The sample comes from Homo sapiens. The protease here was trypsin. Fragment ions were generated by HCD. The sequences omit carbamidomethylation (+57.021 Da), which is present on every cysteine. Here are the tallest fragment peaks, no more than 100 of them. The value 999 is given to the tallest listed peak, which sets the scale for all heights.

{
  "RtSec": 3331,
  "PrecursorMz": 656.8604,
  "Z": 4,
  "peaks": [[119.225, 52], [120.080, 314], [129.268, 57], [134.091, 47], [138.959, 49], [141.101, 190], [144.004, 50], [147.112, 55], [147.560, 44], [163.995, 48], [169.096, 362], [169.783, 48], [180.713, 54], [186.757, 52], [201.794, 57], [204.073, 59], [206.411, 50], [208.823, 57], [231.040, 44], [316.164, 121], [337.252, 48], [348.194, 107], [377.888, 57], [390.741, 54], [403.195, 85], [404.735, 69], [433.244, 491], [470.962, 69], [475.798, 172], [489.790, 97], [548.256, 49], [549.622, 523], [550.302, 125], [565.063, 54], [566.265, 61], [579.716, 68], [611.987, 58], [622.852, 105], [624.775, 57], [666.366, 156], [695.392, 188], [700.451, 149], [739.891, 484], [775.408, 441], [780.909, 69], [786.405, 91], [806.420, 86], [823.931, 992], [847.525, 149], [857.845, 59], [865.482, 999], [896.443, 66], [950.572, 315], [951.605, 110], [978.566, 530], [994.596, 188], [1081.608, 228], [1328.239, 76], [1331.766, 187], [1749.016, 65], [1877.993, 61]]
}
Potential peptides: {"PLRPGSSLGLPAFSYSFFVIRNAK": "99%"}
Formula: C124H190N32O31; Source protein: Heparanase (HPSE, Q9Y251); Residues: 515-538; Species: Homo sapiens; Residues the ladder does not order: P1-S7, V19-A23
Assigned peaks: imm F 120.080, internal-PA-CO 141.101, y1 147.112, internal-PA 169.096, internal-PAF 316.164, b7++ 348.194, internal-PAFS 403.195, b8++ 404.735, b9++ 433.244, b10++ 489.790, y14+++ 549.622, y10++ 622.852, y11++ 666.366, b7 695.392, y6 700.451, y12++ 739.891, y13++ 775.408, y14++ 823.931, y7 847.525, b9 865.482, a10 950.572, b10 978.566, y8 994.596, y9 1081.608